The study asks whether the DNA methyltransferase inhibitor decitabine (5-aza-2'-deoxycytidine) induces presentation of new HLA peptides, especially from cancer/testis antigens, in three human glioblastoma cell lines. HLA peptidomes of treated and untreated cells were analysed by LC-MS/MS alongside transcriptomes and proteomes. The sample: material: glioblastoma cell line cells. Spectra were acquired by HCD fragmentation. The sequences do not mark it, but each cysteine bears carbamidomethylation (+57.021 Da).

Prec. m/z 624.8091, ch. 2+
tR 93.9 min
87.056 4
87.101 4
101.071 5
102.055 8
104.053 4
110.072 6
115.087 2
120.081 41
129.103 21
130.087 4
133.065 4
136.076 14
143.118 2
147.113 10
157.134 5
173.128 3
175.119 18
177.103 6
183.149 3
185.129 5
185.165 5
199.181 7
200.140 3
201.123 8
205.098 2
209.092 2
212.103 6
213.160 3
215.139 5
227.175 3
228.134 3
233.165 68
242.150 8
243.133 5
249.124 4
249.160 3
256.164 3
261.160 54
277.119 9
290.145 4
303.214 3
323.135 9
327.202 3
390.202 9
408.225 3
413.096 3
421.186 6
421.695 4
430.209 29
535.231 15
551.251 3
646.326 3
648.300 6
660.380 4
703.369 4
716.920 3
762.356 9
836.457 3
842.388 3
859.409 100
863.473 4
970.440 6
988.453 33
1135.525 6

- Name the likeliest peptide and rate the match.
  1. LFQ(deam)PNLNMDR | high

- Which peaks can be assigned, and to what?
  175.119 is y_1, 290.145 is y_2, 421.186 is y_3, 535.231 is y_4, 762.356 is y_6, 859.409 is y_7, 430.209 is y_7++, 988.453 is y_8, 1135.525 is y_9, 261.160 is b_2, 390.202 is b_3, 842.388 is y_7-NH3, 421.695 is y_7-NH3++, 970.440 is y_8-H2O, 233.165 is a_2, 200.140 is int. NL-CO, 212.103 is int. PN, 228.134 is int. NL, 249.124 is int. FQ(deam)-CO, 277.119 is int. FQ(deam), 87.056 is imm N, 104.053 is imm M, 120.081 is imm F

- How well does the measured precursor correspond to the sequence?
  m/z calculated: 624.8057. Resulting error: +5.4 ppm.

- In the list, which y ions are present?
  y1, y2, y3, y4, y6, y7, y8 and y9.

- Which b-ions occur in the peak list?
  b2 and b3.

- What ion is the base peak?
  Ion: y_7. m/z: 859.409. Corresponds to the last 7 residues (PNLNMDR), charge 1+.